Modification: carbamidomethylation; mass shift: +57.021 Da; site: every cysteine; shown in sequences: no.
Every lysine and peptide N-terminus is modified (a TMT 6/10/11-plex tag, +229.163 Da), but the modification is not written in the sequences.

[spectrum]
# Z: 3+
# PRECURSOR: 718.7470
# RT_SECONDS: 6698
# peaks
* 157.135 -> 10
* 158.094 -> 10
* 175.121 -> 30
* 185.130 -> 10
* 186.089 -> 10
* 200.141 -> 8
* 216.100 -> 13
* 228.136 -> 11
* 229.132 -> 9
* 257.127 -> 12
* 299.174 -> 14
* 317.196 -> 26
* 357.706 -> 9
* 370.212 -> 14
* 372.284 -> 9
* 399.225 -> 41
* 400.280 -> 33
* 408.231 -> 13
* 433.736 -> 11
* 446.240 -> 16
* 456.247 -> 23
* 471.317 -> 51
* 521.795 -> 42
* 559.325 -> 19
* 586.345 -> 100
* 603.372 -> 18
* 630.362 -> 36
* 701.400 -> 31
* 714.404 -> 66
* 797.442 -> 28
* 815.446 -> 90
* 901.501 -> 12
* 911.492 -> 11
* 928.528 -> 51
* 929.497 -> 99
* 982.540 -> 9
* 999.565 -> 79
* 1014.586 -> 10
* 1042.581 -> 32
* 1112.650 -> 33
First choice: GIADQTNLLALNAAIEAAR
Posterior probability: 50%
Lower-ranked matches: GLADQTNLLALNAAIEAAR, 50%
These differ only by I and L, which have the same mass.
Observed mass: 2153.219 Da
Labelled peaks, taking the likeliest candidate: 157.135 -> internal-IA-CO, 158.094 -> y_1-NH3+, 175.121 -> y_1+, 185.130 -> internal-IA, 186.089 -> internal-NA, 200.141 -> internal-NL-CO, 216.100 -> internal-TN, 228.136 -> internal-NL, 229.132 -> y_2-NH3+, 257.127 -> internal-NAA, 299.174 -> internal-ALN, 317.196 -> y_3+, 370.212 -> internal-ALNA, 372.284 -> a_2+, 400.280 -> b_2+, 446.240 -> y_4+, 471.317 -> b_3+, 559.325 -> y_5+, 586.345 -> b_4+, 630.362 -> y_6+, 701.400 -> y_7+, 714.404 -> b_5+, 797.442 -> b_6-H2O+, 815.446 -> b_6+, 901.501 -> a_7+, 911.492 -> b_7-H2O+, 928.528 -> y_9+, 929.497 -> b_7+, 982.540 -> y_10-NH3+, 999.565 -> y_10+, 1014.586 -> a_8+, 1042.581 -> b_8+, 1112.650 -> y_11+

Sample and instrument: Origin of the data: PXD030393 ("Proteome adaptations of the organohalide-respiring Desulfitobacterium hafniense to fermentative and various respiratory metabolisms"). Taxon: Desulfitobacterium hafniense DCB-2. Recorded for this sample: strain: DCB-2; material: cells; extract: OFF-Gel peptide fraction; fraction: 01. The peptides result from digestion with trypsin. Instrument and fragmentation method: Orbitrap Fusion Lumos, HCD.